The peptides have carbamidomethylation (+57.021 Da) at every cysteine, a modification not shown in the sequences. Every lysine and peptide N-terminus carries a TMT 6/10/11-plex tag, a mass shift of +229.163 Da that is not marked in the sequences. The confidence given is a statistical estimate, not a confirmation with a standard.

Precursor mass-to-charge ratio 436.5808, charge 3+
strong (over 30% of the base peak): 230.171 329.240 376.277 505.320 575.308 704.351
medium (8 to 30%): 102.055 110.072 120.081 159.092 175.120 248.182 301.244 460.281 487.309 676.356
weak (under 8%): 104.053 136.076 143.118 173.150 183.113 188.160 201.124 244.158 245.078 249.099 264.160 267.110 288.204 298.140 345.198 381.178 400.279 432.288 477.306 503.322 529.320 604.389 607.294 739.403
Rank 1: VMDEVEK
P(correct): 0.99
Modifications: only the fixed ones; Mass error: -0.2 ppm; Cleavages seen: 6 of 6; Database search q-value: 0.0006; Taxon: Homo sapiens; Precursor neutral mass: 1306.721 Da
Annotated peaks: {"376.277": "y1", "505.320": "y2", "604.389": "y3", "329.240": "b1", "460.281": "b2", "575.308": "b3", "704.351": "b4", "487.309": "y2-H2O", "244.158": "y2-H2O^2", "301.244": "a1", "432.288": "a2", "676.356": "a4", "245.078": "int DE", "102.055": "immonium E", "104.053": "immonium M", "230.171": "intact tag"}

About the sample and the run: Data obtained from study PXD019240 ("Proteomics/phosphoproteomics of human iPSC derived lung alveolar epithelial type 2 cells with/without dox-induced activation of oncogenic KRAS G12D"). Sample organism: Homo sapiens. Sample details: strain: iPSC line with NKX2-1 GFP and SFTPC tdTomato reporters; material: iPSC-derived alveolar epithelial type 2 cells; genotype: doxycycline-inducible KRAS G12D in AAVS1; extract: whole proteome; tmt mix: doxycycline vs vehicle. Proteins were proteolysed with trypsin. The instrument used was Q Exactive HF-X. Processing: isotope clusters collapsed and converted to charge 1; other peaks left as measured.